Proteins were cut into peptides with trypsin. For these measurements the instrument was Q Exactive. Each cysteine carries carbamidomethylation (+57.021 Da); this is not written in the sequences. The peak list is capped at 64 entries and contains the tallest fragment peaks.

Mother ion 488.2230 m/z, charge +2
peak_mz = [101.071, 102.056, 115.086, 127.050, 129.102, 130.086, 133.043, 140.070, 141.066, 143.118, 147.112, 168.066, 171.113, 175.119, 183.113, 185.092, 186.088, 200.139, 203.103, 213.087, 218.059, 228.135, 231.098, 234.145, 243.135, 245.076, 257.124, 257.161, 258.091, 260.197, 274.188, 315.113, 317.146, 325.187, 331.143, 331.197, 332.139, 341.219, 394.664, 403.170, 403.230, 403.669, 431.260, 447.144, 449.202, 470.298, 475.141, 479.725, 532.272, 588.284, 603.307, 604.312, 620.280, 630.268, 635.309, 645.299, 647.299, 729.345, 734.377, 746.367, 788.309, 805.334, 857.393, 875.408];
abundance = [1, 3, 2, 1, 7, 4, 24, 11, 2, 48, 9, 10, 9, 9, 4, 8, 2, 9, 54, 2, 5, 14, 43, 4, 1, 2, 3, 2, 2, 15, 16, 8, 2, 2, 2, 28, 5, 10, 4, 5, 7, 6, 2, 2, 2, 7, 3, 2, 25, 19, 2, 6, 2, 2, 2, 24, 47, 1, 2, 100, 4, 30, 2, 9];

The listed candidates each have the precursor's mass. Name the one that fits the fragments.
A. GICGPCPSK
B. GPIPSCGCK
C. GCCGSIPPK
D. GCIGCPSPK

A = GICGPCPSK.

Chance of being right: 99%
Labelled peaks: {"129.10": "y(1)-H2O", "130.09": "y(1)-NH3", "133.04": "immonium C(cam)", "143.12": "a(2)", "147.11": "y(1)", "171.11": "b(2)", "234.15": "y(2)", "315.11": "int. CGP", "331.14": "b(3)", "331.20": "y(3)", "403.17": "y(7)++", "475.14": "int. CGPC", "588.28": "y(5)", "645.30": "y(6)", "788.31": "y(7)-NH3", "805.33": "y(7)"}